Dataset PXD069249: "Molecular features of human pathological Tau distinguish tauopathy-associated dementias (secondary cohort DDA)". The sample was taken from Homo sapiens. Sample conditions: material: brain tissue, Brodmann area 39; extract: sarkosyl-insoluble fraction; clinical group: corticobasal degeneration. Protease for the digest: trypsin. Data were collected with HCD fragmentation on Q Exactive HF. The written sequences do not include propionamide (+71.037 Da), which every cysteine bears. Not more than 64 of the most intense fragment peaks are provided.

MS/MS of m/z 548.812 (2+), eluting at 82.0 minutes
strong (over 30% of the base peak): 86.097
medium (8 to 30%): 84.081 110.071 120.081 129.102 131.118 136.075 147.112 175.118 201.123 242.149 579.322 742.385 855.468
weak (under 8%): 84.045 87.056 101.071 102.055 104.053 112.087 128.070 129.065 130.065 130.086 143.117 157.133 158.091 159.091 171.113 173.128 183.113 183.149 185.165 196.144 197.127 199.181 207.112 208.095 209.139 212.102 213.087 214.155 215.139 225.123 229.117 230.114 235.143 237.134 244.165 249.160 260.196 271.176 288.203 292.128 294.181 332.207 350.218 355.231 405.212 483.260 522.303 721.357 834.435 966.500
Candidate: IQLYGAYLR (prob. 0.99)
Mods: none; Calculated monoisotopic mass: 1095.6077 Da; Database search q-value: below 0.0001; Precursor neutral mass: 1095.609 Da; Order not shown by the fragments: I1-Q2, A6-Y7
Annotation: imm L/I 86.097 | b2+ 242.149 | y7+ 855.468 | imm Y 136.075 | y6+ 742.385 | y1+ 175.118 | y5+ 579.322 | b2-NH3+ 225.123 | imm Q-NH3 84.045 | imm Q 101.071 | a2+ 214.155 | y4+ 522.303 | imm R-NH3 112.087 | internal YGA 292.128 | y1-NH3+ 158.091 | y8-NH3+ 966.500 | b3+ 355.231 | y2+ 288.203 | y2-NH3+ 271.176 | internal QLY 405.212 | internal GA 129.065